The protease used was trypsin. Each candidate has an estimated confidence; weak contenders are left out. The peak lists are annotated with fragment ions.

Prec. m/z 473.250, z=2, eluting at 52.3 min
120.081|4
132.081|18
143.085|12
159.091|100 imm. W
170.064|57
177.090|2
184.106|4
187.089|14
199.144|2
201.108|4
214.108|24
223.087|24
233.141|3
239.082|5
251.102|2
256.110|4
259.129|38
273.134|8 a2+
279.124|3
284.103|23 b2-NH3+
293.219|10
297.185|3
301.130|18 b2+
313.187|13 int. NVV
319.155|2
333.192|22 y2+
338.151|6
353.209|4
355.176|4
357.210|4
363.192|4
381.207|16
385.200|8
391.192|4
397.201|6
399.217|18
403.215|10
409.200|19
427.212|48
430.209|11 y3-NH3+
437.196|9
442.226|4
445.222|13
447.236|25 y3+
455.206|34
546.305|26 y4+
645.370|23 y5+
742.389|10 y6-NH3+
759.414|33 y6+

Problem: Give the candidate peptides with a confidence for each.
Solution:
1. WNVVNWK (99%)

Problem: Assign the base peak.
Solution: The peak at m/z 159.091 comes from imm. W, that is, the immonium ion of tryptophan.